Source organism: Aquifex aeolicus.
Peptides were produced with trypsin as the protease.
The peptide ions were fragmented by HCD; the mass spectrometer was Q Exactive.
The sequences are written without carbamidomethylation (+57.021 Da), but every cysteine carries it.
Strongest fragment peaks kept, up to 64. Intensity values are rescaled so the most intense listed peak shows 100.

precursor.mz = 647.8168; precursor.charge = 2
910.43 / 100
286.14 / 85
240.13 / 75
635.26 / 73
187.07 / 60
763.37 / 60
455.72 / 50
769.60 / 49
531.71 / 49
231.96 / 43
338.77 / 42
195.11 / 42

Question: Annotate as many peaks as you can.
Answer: 635.26 -> y5; 763.37 -> y6 +K; 910.43 -> y7 +F; 455.72 -> y7(2+); 187.07 -> b2 +EG; 286.14 -> b3 +V

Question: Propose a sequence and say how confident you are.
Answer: EGVVFKEDSER
Estimated confidence: 0.99
Runners-up: n/a

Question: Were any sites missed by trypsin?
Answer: Cleavage did not occur after K6; the total is 1.

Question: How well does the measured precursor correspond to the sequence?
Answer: -0.8 ppm, based on a calculated m/z of 647.8173.

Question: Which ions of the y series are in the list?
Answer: y5, y6 and y7.

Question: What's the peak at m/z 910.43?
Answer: The ion observed at m/z 910.43 is y7. It represents the last 7 residues (FKEDSER), charge 1+.